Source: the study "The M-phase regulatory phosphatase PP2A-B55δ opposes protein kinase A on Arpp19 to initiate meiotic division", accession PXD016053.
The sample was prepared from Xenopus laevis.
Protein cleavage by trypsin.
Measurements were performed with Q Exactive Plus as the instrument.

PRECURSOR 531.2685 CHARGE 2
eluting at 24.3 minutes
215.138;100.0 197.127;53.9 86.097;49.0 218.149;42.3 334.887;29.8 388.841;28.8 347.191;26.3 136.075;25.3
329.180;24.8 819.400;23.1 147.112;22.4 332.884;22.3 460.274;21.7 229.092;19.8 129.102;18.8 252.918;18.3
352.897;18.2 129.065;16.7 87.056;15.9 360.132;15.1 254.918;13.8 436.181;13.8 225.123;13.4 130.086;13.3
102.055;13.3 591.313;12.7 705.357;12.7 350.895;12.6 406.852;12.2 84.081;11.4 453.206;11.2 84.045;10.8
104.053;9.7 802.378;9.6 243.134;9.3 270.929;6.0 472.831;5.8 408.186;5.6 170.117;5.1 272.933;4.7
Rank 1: EINNMIEAK
Assignment confidence: 99%
Chemical formula: C44H76N12O16S
Calculated monoisotopic mass: 1060.5223 Da
Error: +0.1 ppm
Share of listed intensity explained: 63%
Bonds covered: 7 of 8
Neutral mass: 1060.522 Da
Residues the ladder does not order: E1-I2
Peak identities: Imm-E-H2O (84.045); Imm-K-NH3 (84.081); Imm-L/I (86.097); Imm-N (87.056); a(1) (102.055); Imm-M (104.053); y(1)-H2O (129.102); y(1)-NH3 (130.086); y(1) (147.112); a(2) (215.138); y(2) (218.149); b(2)-H2O (225.123); NN internal (229.092); b(2) (243.134); a(3) (329.180); y(3) (347.191); NNM internal (360.132); b(4)-H2O (453.206); y(4) (460.274); y(5) (591.313); y(6) (705.357); y(7)-NH3 (802.378); y(7) (819.400)